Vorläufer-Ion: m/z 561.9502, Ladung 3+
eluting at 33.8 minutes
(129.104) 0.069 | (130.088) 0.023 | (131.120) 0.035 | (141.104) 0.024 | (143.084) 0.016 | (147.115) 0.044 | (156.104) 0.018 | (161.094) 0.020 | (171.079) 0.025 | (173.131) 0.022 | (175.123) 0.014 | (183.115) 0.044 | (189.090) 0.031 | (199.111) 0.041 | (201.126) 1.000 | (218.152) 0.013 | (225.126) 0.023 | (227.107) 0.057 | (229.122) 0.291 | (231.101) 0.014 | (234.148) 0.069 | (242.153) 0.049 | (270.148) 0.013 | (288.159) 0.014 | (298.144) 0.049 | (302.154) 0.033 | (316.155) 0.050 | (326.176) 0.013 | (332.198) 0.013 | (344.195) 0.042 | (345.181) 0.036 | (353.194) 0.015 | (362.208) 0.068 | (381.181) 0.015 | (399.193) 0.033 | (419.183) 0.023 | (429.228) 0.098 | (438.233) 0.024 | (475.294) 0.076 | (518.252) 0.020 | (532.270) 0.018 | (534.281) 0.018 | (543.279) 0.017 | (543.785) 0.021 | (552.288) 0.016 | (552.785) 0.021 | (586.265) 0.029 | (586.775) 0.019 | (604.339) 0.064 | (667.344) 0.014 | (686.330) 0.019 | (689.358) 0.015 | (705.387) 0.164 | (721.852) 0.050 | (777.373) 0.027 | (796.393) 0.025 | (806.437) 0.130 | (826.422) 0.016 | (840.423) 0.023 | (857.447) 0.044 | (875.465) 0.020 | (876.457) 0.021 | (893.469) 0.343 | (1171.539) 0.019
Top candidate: IQASISEEHDEINAK
Certainty: 99%
Modifications: none
Molecular formula: C70H114N20O28
Theoretical neutral mass: 1682.8111 Da
Cleavages seen: 8 of 14
Protein: RNA pseudouridylate synthase (BTBSAS_90089, A0A1D2LPP1)
Residues: 185-199
Protein's organism: Brochothrix thermosphacta
Observed mass: 1682.829 Da
Residues the ladder does not order: I1-Q2, S4-I5, S6-E8, D10-I12
Fragment annotation:
y1-H2O+: 129.104
y1-NH3+: 130.088
y1+: 147.115
y2-NH3+: 201.126
y2+: 218.152
b2-NH3+: 225.126
b2+: 242.153
int SIS-H2O: 270.148
int SIS: 288.159
y3+: 332.198
y6++: 345.181
y12++: 686.330
y6+: 689.358
y13++: 721.852
y14-NH3++: 777.373
y7+: 826.422
b8-H2O+: 840.423
y10+: 1171.539
Probably mixed in: DLSTTEIQSK, charge 2, m/z 561.30; its peaks: b2+ 229.122, y2+ 234.148, b3+ 316.155, y3+ 362.208, y4+ 475.294, b5+ 518.252, y5+ 604.339, y6+ 705.387, y7+ 806.437, y8+ 893.469

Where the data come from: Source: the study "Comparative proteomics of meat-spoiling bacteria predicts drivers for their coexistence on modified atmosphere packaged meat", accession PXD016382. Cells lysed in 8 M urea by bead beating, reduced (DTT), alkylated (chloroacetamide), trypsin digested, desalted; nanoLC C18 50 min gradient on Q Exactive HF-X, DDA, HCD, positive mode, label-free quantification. Sample conditions: material: bacterial cells; medium: meat simulation medium; time: exponential growth phase. Enzyme: trypsin. Note that the data were acquired on Q Exactive HF-X with HCD fragmentation.